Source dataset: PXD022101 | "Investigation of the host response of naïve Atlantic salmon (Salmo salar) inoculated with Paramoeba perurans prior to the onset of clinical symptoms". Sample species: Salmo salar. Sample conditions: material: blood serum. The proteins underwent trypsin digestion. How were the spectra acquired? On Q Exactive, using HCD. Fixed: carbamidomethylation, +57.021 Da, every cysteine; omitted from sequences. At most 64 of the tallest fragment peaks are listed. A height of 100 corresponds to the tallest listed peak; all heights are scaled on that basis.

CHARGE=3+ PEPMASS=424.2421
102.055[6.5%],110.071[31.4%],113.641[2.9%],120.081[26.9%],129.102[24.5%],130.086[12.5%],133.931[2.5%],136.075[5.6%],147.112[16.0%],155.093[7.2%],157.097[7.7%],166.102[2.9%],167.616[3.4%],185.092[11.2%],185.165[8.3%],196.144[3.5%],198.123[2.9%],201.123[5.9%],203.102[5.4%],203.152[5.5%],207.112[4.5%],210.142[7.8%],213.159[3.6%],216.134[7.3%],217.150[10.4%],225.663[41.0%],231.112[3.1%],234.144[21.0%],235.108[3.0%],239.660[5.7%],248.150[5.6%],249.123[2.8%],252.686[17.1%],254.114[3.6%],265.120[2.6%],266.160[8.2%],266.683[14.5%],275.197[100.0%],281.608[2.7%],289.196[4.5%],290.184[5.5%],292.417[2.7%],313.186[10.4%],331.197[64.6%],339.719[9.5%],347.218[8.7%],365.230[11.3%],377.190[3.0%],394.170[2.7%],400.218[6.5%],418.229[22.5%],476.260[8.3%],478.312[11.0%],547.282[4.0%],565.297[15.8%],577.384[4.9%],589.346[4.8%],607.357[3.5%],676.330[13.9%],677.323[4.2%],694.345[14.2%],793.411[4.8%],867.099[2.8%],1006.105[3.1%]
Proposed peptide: HKVLVEFSPSK (confidence 0.99)
Modifications: none | Elemental formula: C59H95N15O16 | Mass error: -2.9 ppm | Share of listed intensity explained: 58% | Cleavages seen: 9 of 10 | Residues whose order the peaks leave open: H1-K2
Interpreted peaks:
102.055[6.5%] <imm. E>,110.071[31.4%] <imm. H>,113.641[2.9%] <n/a>,120.081[26.9%] <imm. F>,129.102[24.5%] <y1-H2O+>,130.086[12.5%] <y1-NH3+>,133.931[2.5%] <n/a>,136.075[5.6%] <n/a>,147.112[16.0%] <y1+>,155.093[7.2%] <n/a>,157.097[7.7%] <y3-H2O++>,166.102[2.9%] <y3++>,167.616[3.4%] <n/a>,185.092[11.2%] <SP internal>,185.165[8.3%] <VL-CO internal>,196.144[3.5%] <n/a>,198.123[2.9%] <n/a>,201.123[5.9%] <n/a>,203.102[5.4%] <n/a>,203.152[5.5%] <n/a>,207.112[4.5%] <FS-CO internal>,210.142[7.8%] <n/a>,213.159[3.6%] <VL internal>,216.134[7.3%] <y2-H2O+>,217.150[10.4%] <n/a>,225.663[41.0%] <n/a>,231.112[3.1%] <n/a>,234.144[21.0%] <y2+>,235.108[3.0%] <FS internal>,239.660[5.7%] <b4++>,248.150[5.6%] <b2-H2O+>,249.123[2.8%] <n/a>,252.686[17.1%] <n/a>,254.114[3.6%] <n/a>,265.120[2.6%] <n/a>,266.160[8.2%] <b2+>,266.683[14.5%] <n/a>,275.197[100.0%] <n/a>,281.608[2.7%] <n/a>,289.196[4.5%] <b5++>,290.184[5.5%] <n/a>,292.417[2.7%] <n/a>,313.186[10.4%] <y3-H2O+>,331.197[64.6%] <y3+>,339.719[9.5%] <n/a>,347.218[8.7%] <b3-H2O+>,365.230[11.3%] <b3+>,377.190[3.0%] <n/a>,394.170[2.7%] <n/a>,400.218[6.5%] <y4-H2O+>,418.229[22.5%] <y4+>,476.260[8.3%] <n/a>,478.312[11.0%] <b4+>,547.282[4.0%] <y5-H2O+>,565.297[15.8%] <y5+>,577.384[4.9%] <b5+>,589.346[4.8%] <n/a>,607.357[3.5%] <n/a>,676.330[13.9%] <y6-H2O+>,677.323[4.2%] <y6-NH3+>,694.345[14.2%] <y6+>,793.411[4.8%] <y7+>,867.099[2.8%] <n/a>,1006.105[3.1%] <n/a>